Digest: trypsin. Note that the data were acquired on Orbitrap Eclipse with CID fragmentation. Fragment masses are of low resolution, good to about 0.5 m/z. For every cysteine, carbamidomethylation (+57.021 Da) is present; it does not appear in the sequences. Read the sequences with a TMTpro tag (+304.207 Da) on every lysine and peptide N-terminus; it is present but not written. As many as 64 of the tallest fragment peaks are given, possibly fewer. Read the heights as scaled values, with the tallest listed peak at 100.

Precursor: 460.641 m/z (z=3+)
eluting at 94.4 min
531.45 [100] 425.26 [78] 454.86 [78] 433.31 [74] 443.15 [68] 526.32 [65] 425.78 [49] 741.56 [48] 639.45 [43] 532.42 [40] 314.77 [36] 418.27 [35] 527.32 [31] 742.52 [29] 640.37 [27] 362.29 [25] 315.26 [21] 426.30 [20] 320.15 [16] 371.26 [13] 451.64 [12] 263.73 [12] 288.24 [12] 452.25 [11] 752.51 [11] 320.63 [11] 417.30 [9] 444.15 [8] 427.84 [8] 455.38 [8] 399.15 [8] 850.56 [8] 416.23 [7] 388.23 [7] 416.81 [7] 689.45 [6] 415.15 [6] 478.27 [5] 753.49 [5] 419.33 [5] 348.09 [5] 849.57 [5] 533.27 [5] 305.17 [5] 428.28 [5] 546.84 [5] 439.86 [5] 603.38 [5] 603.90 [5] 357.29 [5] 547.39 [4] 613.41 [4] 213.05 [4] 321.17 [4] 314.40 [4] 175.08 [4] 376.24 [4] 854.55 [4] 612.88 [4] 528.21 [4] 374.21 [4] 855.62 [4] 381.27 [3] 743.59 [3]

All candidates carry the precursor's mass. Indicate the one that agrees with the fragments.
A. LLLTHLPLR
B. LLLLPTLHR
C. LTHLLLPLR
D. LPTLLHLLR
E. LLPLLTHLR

The answer is E, LLPLLTHLR. Matched b and y fragment ions: 8 for A, 10 for B, 6 for C, 6 for D and 16 for E.

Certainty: 99%
What each peak is: 175.08 [y1] | 263.73 [y4++] | 288.24 [y2] | 320.15 [y5++] | 362.29 [b4-H2O++] | 371.26 [b4++] | 418.27 [b1] | 419.33 [b1 isotope] | 425.26 [y3] | 427.84 [b5++] | 454.86 [precursor-H2O+++] | 526.32 [y4] | 527.32 [y4 isotope] | 531.45 [b2] | 532.42 [b2 isotope] | 546.84 [b7++] | 639.45 [y5] | 741.56 [b4] | 742.52 [b4 isotope] | 752.51 [y6] | 753.49 [y6 isotope] | 849.57 [y7] | 854.55 [b5]